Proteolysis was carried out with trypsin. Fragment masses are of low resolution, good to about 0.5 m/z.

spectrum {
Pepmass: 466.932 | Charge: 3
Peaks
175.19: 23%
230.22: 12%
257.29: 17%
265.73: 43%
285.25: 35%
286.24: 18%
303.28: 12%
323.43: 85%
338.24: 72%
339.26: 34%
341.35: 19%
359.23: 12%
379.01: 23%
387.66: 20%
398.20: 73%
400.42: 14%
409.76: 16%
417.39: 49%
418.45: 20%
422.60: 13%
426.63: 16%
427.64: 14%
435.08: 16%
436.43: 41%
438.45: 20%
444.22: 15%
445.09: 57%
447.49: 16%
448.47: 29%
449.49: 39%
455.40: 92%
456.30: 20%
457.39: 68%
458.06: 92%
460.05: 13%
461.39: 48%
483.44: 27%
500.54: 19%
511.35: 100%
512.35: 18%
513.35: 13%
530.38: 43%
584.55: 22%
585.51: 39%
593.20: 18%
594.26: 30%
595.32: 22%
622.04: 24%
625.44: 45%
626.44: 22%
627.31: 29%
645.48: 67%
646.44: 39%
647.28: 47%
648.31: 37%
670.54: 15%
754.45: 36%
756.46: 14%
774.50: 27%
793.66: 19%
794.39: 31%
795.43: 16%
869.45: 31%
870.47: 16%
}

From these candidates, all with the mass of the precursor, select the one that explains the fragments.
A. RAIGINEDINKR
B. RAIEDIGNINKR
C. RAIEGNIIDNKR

A
A count of matched b and y ions gives 18 for A, 10 for B and 9 for C.

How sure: 99%
Fragment matches: 175.19 (y1), 303.28 (y2), 417.39 (y3), 530.38 (y4), 265.73 (y4++), 645.48 (y5), 774.50 (y6), 387.66 (y6++), 445.09 (y7++), 622.04 (y11++), 341.35 (b3), 398.20 (b4), 511.35 (b5), 625.44 (b6), 754.45 (b7), 869.45 (b8), 285.25 (y2-H2O), 756.46 (y6-H2O), 626.44 (b6 M+1), 870.47 (b8 M+1)